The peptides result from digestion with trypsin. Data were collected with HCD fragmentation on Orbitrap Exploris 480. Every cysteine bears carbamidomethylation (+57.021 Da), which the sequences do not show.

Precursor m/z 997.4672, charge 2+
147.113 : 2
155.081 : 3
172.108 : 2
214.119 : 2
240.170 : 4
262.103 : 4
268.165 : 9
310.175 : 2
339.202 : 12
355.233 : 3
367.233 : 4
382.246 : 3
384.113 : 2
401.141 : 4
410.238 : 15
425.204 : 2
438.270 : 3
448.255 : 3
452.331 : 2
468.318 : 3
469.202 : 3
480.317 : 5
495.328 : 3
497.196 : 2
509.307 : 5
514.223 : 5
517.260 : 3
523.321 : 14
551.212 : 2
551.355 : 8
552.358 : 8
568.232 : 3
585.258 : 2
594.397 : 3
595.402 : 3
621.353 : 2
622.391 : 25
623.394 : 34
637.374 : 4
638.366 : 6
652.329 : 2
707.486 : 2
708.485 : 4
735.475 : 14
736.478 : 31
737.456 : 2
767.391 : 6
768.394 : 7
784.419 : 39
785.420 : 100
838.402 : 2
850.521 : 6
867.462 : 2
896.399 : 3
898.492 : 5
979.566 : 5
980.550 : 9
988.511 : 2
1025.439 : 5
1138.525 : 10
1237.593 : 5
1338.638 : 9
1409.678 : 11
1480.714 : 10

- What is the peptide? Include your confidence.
  DGNNLAATVLEEDNIDYK [high, 99%]

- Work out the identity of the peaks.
  1409.678 is y12, 1138.525 is y9, 1480.714 is y13, 1338.638 is y11, 1237.593 is y10, 514.223 is b5, 1025.439 is y8, 401.141 is b4, 896.399 is y7, 568.232 is b6-NH3, 425.204 is y3, 497.196 is b5-NH3, 652.329 is y5, 838.402 is b9-H2O, 310.175 is y2, 585.258 is b6, 384.113 is b4-NH3, 147.113 is y1

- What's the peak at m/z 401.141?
  m/z: 401.141 | Ion: b4 | Description: the first 4 residues (DGNN), charge 1+

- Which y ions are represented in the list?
  y1, y2, y3, y5, y7, y8, y9, y10, y11, y12 and y13.

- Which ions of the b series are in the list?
  b4, b5 and b6.

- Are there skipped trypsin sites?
  No site was missed.